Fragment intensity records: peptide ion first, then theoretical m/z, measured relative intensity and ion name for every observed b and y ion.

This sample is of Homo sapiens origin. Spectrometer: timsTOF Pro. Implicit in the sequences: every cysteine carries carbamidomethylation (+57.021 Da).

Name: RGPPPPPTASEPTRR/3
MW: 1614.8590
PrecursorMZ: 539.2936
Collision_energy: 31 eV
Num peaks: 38
204.621 81 b_4^2
253.148 99 b_5^2
265.164 39 y_4^2
301.674 97 b_6^2
311.183 36 b_3
329.685 54 y_5^2
331.220 49 y_2
350.200 29 b_7^2
373.201 36 y_6^2
400.724 67 b_8^2
408.235 34 b_4
408.720 41 y_7^2
432.268 30 y_3
479.759 47 b_10^2
505.288 52 b_5
507.770 33 y_9^2
529.320 86 y_4
556.296 100 y_10^2
602.341 35 b_6
604.823 42 y_11^2
643.330 30 b_13^2
653.349 91 y_12^2
658.363 34 y_5
701.875 31 y_13^2
721.381 25 b_14^2
730.386 32 y_14^2
745.395 65 y_6
800.441 28 b_8
816.432 18 y_7
871.478 25 b_9
917.480 7 y_8
958.510 41 b_10
1014.533 30 y_9
1087.553 20 b_11
1111.585 54 y_10
1208.638 28 y_11
1305.691 32 y_12
1402.744 6 y_13

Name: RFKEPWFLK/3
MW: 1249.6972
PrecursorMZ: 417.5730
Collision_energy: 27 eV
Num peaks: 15
260.197 100 y_2
281.161 37 b_4^2
304.177 46 b_2
345.702 44 y_5^2
407.265 48 y_3
410.224 23 y_6^2
422.727 36 b_6^2
432.272 89 b_3
474.271 66 y_7^2
496.261 49 b_7^2
561.314 59 b_4
593.345 44 y_4
658.367 21 b_5
690.397 48 y_5
844.446 26 b_6

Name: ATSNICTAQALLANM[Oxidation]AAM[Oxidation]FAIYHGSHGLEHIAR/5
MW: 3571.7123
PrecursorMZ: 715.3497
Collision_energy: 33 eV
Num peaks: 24
374.167 45 b_4
487.251 41 b_5
496.299 47 y_4
607.313 92 y_11^2
625.342 66 y_5
647.282 47 b_6
688.845 55 y_12^2
738.426 42 y_6
748.329 21 b_7
780.905 59 y_14^2
795.447 71 y_7
819.367 9 b_8
854.439 60 y_15^2
927.957 100 y_16^2
932.506 20 y_8
947.425 34 b_9
963.476 50 y_17^2
998.994 64 y_18^2
1018.462 8 b_10
1076.560 8 y_10
1131.546 38 b_11
1165.052 30 y_21^2
1377.684 55 y_25^2
1474.696 8 b_28^2

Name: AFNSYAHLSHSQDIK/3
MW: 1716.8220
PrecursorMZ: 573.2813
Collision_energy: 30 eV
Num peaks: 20
260.197 63 y_2
333.156 33 b_3
364.190 34 y_6^2
375.224 28 y_3
503.282 36 y_4
532.778 51 y_9^2
568.296 35 y_10^2
583.251 49 b_5
590.314 64 y_5
649.828 32 y_11^2
693.344 47 y_12^2
727.373 16 y_6
750.365 100 y_13^2
791.347 16 b_7
814.405 66 y_7
904.431 19 b_8
927.489 19 y_8
991.463 20 b_9
1064.548 15 y_9
1135.585 9 y_10

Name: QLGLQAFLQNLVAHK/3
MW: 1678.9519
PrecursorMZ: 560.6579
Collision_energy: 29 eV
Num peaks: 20
242.150 73 b_2
284.172 62 y_2
284.184 63 y_5^2
299.171 52 b_3
355.209 53 y_3
405.235 100 y_7^2
412.255 75 b_4
454.277 56 y_4
540.314 85 b_5
567.361 64 y_5
570.830 60 y_10^2
611.351 97 b_6
681.404 71 y_6
719.912 32 y_13^2
758.420 50 b_7
776.454 72 y_14^2
809.463 34 y_7
871.504 50 b_8
922.547 14 y_8
1069.615 21 y_9